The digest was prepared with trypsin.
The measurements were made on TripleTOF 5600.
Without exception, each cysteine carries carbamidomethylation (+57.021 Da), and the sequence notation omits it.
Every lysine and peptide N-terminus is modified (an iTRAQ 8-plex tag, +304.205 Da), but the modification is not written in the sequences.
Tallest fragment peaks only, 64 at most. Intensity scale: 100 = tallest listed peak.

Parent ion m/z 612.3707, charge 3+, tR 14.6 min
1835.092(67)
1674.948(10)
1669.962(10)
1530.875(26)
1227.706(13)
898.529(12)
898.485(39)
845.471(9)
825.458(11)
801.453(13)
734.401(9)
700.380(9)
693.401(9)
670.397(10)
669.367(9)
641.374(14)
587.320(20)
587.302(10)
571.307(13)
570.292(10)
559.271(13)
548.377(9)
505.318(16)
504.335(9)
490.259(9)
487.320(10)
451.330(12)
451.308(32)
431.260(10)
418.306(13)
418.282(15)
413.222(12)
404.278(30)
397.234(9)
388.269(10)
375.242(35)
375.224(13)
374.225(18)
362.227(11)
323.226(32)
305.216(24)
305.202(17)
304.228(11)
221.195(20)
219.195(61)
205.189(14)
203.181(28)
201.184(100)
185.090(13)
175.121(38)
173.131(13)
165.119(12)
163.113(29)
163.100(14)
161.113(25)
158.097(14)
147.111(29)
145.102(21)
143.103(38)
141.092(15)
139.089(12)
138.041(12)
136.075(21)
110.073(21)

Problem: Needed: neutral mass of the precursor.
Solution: The m/z less the proton mass (1.00728), all multiplied by 3, is 1834.090 Da.

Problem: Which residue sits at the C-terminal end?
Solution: R (arginine).

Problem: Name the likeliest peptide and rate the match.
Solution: VTKPTIPDSIR - 99%

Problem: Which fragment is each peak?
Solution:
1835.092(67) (n/a)
1674.948(10) (n/a)
1669.962(10) (n/a)
1530.875(26) (b9-NH3)
1227.706(13) (n/a)
898.529(12) (n/a)
898.485(39) (y8)
845.471(9) (n/a)
825.458(11) (n/a)
801.453(13) (y7)
734.401(9) (n/a)
700.380(9) (n/a)
693.401(9) (n/a)
670.397(10) (n/a)
669.367(9) (n/a)
641.374(14) (n/a)
587.320(20) (y5)
587.302(10) (n/a)
571.307(13) (n/a)
570.292(10) (y5-NH3)
559.271(13) (n/a)
548.377(9) (n/a)
505.318(16) (n/a)
504.335(9) (n/a)
490.259(9) (y4)
487.320(10) (b2-H2O)
451.330(12) (n/a)
451.308(32) (n/a)
431.260(10) (n/a)
418.306(13) (n/a)
418.282(15) (n/a)
413.222(12) (n/a)
404.278(30) (b1)
397.234(9) (n/a)
388.269(10) (n/a)
375.242(35) (y3)
375.224(13) (n/a)
374.225(18) (n/a)
362.227(11) (n/a)
323.226(32) (n/a)
305.216(24) (intact tag)
305.202(17) (n/a)
304.228(11) (n/a)
221.195(20) (n/a)
219.195(61) (n/a)
205.189(14) (n/a)
203.181(28) (n/a)
201.184(100) (n/a)
185.090(13) (n/a)
175.121(38) (y1)
173.131(13) (n/a)
165.119(12) (n/a)
163.113(29) (n/a)
163.100(14) (n/a)
161.113(25) (n/a)
158.097(14) (y1-NH3)
147.111(29) (n/a)
145.102(21) (n/a)
143.103(38) (n/a)
141.092(15) (n/a)
139.089(12) (n/a)
138.041(12) (n/a)
136.075(21) (n/a)
110.073(21) (n/a)